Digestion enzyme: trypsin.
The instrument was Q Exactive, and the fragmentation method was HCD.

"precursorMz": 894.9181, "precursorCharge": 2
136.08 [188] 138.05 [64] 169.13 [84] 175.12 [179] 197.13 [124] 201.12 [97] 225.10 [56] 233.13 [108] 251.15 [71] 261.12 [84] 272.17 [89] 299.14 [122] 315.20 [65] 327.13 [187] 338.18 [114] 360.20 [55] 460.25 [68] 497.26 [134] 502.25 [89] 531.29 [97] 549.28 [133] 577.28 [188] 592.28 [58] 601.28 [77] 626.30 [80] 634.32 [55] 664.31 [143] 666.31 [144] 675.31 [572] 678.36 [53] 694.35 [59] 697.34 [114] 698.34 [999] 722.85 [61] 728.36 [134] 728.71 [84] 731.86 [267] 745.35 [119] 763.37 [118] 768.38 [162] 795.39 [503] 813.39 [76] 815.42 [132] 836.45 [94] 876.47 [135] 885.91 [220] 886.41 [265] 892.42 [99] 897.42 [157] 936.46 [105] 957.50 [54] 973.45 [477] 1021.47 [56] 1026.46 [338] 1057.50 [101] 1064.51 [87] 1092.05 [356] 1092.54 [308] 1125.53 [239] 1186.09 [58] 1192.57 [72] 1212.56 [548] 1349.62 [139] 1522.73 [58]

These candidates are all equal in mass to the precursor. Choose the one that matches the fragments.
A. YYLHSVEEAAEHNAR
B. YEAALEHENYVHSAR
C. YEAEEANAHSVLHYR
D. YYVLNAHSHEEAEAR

The answer is A, YYLHSVEEAAEHNAR.

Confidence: secure
What each peak is: 675.31: y(12)^2+ | 1212.56: y(11) | 1026.46: y(9) | 731.86: y(13)^2+ | 886.41: prec-NH3^2+ | 1125.53: y(10) | 885.91: prec-H2O^2+ | 136.08: immonium Y | 577.28: b(4) | 327.13: b(2) | 175.12: y(1) | 768.38: y(7) | 897.42: y(8) | 666.31: y(12)-H2O^2+ | 664.31: b(5) | 1349.62: y(12) | 497.26: y(4) | 549.28: a(4) | 299.14: a(2) | 763.37: b(6) | 338.18: internal LHS | 697.34: y(6) | 892.42: b(7) | 626.30: y(5) | 813.39: y(14)^2+ | 251.15: internal LH | 722.85: y(13)-H2O^2+ | 1021.47: b(8) | 225.10: internal HS | 360.20: y(3)